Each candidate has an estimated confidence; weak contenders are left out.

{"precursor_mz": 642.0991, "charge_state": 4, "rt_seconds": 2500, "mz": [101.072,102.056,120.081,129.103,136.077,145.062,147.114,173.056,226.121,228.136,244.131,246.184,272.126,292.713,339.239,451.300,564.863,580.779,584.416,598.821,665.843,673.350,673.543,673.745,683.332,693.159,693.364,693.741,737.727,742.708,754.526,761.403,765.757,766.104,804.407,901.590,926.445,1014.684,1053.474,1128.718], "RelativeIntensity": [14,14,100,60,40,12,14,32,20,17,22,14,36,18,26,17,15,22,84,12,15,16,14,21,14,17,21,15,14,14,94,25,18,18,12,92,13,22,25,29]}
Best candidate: DGVYNQKDAEGFINLFGLPLKVK, highly likely
Modifications: none
Calculated mass: 2564.3639 Da
Explained intensity: 71%
Bond coverage: 9 of 22
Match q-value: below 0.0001
Taxon: Acididesulfobacillus acetoxydans
Precursor neutral mass: 2564.367 Da
Order not shown by the fragments: D1-G2, Y4-I13, G17-L18, P19-K21
Assignments:
* 101.072 = Imm-Q
* 102.056 = Imm-E
* 120.081 = Imm-F
* 129.103 = y(1)-H2O
* 136.077 = Imm-Y
* 145.062 = a(2)
* 147.114 = y(1)
* 173.056 = b(2)
* 228.136 = int(IN)
* 244.131 = a(3)
* 246.184 = y(2)
* 272.126 = b(3)
* 292.713 = y(5)²⁺
* 339.239 = int(PLK)
* 451.300 = y(8)²⁺
* 564.863 = y(10)²⁺
* 584.416 = y(5)
* 754.526 = y(7)
* 901.590 = y(8)
* 926.445 = b(17)-NH3²⁺
* 1014.684 = y(9)
* 1128.718 = y(10)

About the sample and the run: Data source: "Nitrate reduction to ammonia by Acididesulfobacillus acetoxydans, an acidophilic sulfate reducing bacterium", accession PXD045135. The origin of the sample is Acididesulfobacillus acetoxydans. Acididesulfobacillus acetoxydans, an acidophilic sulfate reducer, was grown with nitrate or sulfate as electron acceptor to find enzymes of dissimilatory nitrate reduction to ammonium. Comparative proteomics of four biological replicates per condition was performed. The sample: strain: DSM 29876; material: cells; medium: anoxic basal medium with glycerol and yeast extract; time: mid-exponential phase; treatment: sulfate as electron acceptor (20 mM sulfate). Protein digestion was performed with trypsin. MS/MS on Orbitrap Exploris 480, fragmentation by HCD.